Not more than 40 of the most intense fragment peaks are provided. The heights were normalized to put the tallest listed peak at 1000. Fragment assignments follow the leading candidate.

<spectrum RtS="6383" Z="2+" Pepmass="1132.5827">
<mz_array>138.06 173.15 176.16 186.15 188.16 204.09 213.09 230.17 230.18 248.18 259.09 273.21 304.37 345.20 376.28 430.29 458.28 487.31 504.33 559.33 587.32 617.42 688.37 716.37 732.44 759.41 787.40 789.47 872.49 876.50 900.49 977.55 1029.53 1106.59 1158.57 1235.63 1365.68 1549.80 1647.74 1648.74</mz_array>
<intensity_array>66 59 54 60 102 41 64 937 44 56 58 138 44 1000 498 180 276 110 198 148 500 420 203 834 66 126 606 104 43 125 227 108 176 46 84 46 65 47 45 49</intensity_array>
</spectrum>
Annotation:
| m/z | ion |
|---|---|
| 376.28 | y1 |
| 504.33 | y2 |
| 617.42 | y3 |
| 732.44 | y4 |
| 789.47 | y5 |
| 876.50 | y6 |
| 977.55 | y7 |
| 1106.59 | y8 |
| 1235.63 | y9 |
| 345.20 | b1 |
| 458.28 | b2 |
| 587.32 | b3 |
| 716.37 | b4 |
| 787.40 | b5 |
| 900.49 | b6 |
| 1029.53 | b7 |
| 1158.57 | b8 |
| 1647.74 | b13 |
| 487.31 | y2-NH3 |
| 430.29 | a2 |
| 559.33 | a3 |
| 688.37 | a4 |
| 759.41 | a5 |
| 872.49 | a6 |
| 259.09 | EE internal |
| 230.17 | whole tag |
| 1648.74 | b13 13C |
Proposed peptide: (tmt)-DIEEAIEEETSGDLQK(tmt) [0.99]
PTMs: a TMT 6/10/11-plex tag on the N-terminus and a TMT 6/10/11-plex tag on K16
Theoretical neutral mass: 2263.1473 Da
Backbone bonds with an ion: 15 of 15
Neutral mass: 2263.151 Da

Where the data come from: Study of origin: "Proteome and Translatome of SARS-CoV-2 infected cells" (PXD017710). Taxonomy: Homo sapiens. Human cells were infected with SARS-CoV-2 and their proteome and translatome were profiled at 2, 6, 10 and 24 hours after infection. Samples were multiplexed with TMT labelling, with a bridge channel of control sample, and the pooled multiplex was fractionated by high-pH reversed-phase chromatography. Experimental condition: run type: fraction series; material: cells; fraction: 1. Proteins were proteolysed with trypsin. Fragmentation: HCD; instrument: Q Exactive HF.